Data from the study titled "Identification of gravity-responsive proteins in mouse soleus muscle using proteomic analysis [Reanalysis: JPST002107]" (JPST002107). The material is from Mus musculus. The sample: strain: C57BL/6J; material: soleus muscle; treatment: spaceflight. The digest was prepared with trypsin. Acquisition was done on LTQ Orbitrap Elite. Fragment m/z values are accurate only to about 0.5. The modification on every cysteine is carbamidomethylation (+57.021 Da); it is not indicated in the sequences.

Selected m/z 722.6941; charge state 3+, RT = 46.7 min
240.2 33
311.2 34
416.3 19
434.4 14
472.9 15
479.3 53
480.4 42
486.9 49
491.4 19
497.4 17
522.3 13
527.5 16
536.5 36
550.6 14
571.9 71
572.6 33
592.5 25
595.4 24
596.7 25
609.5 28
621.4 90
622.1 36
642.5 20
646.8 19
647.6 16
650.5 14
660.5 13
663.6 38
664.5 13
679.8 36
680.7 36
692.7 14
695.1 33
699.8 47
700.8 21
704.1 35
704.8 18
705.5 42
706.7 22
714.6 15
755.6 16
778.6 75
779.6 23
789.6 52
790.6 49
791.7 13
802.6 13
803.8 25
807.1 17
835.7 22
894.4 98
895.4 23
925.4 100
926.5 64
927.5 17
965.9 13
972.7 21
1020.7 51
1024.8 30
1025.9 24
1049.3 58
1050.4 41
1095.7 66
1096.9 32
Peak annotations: 486.9 [b8++], 491.4 [y4], 527.5 [b9-H2O++], 536.5 [b9++], 571.9 [b10++], 592.5 [y5], 621.4 [b11++], 663.6 [y6], 664.5 [y6 M+1], 695.1 [y13++ or b12++], 778.6 [y7 or b6], 835.7 [b7], 972.7 [b8], 1024.8 [y9], 1025.9 [y9 M+1], 1095.7 [y10], 1096.9 [y10 M+1]
Best hit: YLSREEGHVAVFDATNTTR, 0.99
Modified residues: none; Calculated mass: 2165.0501 Da; Precursor error: +4.8 ppm; Protein match: 6-phosphofructo-2-kinase/fructose-2,6-bisphosphatase 1 (Pfkfb1, P70266); Protein's organism: Mus musculus